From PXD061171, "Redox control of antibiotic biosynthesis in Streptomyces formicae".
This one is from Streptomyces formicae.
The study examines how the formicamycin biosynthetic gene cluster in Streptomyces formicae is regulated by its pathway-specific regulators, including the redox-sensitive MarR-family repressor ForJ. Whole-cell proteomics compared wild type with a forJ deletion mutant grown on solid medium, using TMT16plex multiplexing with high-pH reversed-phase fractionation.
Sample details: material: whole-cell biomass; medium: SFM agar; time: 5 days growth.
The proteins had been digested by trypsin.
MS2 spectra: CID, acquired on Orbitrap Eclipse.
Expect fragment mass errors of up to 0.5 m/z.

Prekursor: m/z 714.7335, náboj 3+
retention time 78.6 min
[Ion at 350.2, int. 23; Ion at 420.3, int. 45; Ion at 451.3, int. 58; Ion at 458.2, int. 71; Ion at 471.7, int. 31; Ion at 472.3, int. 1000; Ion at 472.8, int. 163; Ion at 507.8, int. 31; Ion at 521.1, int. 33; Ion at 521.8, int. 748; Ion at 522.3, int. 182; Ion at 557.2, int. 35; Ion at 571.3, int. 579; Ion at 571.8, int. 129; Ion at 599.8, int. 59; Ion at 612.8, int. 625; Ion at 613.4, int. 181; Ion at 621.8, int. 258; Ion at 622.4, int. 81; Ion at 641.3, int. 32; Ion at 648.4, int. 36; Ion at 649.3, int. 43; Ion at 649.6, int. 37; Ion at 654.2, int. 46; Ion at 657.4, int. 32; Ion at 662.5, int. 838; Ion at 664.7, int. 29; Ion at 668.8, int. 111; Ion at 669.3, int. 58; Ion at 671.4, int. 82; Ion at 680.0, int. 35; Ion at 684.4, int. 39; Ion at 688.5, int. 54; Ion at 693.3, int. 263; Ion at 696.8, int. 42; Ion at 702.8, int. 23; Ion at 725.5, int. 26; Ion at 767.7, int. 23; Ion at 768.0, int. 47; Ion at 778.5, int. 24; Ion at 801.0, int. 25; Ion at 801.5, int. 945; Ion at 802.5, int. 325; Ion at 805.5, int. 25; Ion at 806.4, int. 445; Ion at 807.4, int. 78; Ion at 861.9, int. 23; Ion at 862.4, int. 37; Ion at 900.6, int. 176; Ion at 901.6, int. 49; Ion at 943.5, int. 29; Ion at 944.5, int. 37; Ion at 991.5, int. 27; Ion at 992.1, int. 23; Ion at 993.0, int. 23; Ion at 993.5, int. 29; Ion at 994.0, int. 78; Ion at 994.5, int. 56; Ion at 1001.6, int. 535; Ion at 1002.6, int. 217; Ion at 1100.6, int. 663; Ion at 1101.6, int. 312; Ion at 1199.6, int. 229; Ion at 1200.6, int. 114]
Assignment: [TMTpro]-DGSEIHVVTVPVLYGPR
Certainty: 0.99
PTMs: a TMTpro tag on the N-terminus
Formula: C91[13C]7H157N23[15N]2O28
Calculated monoisotopic mass: 2141.1805 Da
Intensity explained: 81%
Bond coverage: 8 of 16
Protein match: LysM domain-containing protein (KY5_7199c, A0A291QL12)
Residues: 85-101
Protein's organism: Streptomyces formicae
Annotated peaks:
ion	m/z
b6(2+)	472.3
y7	801.5
b10-18(2+)	662.5
b7(2+)	521.8
y10	1100.6
b9-18(2+)	612.8
b8(2+)	571.3
y9	1001.6
b5	806.4
y7 iso1	802.5
y10 iso1	1101.6
b4	693.3
b9(2+)	621.8
y11	1199.6
y9 iso1	1002.6
y8	900.6
y11 iso1	1200.6
y12(2+)	668.8
b10(2+)	671.4
b5 iso1	807.4
y8 iso1	901.6
b1	420.3
b6	943.5
y13(2+)	725.5
a5	778.5
y16(2+)	861.9